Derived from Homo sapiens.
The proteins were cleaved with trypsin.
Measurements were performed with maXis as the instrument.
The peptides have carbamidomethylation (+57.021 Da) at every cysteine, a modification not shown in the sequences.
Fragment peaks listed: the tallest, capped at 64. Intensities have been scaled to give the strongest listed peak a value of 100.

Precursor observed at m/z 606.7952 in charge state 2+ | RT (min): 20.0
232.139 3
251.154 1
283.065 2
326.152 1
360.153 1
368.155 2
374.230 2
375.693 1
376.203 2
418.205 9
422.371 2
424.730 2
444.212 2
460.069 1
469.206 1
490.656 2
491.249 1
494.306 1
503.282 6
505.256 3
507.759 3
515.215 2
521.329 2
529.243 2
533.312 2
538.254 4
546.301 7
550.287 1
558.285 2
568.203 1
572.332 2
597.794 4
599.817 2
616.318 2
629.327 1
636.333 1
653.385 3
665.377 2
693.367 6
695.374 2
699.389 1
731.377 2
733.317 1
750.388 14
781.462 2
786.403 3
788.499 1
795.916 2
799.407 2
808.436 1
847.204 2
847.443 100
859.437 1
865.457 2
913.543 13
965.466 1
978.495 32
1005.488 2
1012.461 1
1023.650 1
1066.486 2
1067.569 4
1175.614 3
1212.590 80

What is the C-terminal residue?
Arginine (R).

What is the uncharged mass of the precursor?
That works out to 1211.576 Da: (m/z − 1.00728) × 2.

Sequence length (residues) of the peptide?
Residues: 11.

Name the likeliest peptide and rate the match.
FSMPGFKGEGR
Certainty: 99%

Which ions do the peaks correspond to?
232.139: y(2)
375.693: y(7)^2
418.205: y(4)
546.301: y(5)
597.794: precursor-H2O^2
693.367: y(6)
750.388: y(7)
847.443: y(8)
978.495: y(9)
1212.590: precursor